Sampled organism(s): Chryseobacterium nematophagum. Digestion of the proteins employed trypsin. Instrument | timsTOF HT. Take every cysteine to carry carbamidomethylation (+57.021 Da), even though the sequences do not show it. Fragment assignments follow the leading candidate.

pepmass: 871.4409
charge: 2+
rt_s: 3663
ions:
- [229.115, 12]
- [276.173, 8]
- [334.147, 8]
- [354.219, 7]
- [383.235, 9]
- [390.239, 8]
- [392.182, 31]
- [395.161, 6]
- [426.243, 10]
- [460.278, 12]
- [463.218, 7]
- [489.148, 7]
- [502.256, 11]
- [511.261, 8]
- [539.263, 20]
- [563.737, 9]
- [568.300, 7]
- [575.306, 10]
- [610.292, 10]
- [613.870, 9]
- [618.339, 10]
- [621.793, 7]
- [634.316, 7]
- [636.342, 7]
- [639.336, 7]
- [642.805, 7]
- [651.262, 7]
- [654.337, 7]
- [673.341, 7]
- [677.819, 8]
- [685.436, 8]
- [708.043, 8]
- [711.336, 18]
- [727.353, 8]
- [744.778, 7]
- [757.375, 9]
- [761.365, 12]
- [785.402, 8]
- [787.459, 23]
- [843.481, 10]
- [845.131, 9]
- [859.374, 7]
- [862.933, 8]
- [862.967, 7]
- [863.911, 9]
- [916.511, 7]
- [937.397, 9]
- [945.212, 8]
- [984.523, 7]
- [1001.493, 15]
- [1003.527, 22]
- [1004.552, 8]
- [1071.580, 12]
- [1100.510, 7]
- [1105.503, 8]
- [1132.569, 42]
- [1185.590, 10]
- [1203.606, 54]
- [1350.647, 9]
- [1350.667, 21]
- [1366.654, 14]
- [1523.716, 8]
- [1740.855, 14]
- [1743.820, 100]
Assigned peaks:
229.115,b2
392.182,b3
460.278,y4
575.306,y5
610.292,b5
757.375,y13^2+
787.459,y7
862.933,precursor-NH3^2+
916.511,y8
937.397,b8-H2O
1003.527,y9
1132.569,y10
1185.590,y11-H2O
1203.606,y11
1350.667,y12
Candidate sequences:
  DIYFAESEIVDALEK (prob. 99%)
Formula: C79H120N16O28
Monoisotopic mass: 1740.8458 Da
Cleavages seen: 9 of 14
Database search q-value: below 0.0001
Source protein: Ferritin-like domain-containing protein (D1632_07570, A0A3M7LDP8)
Residues: 28-42
Protein's organism: Chryseobacterium nematophagum
Neutral mass: 1740.867 Da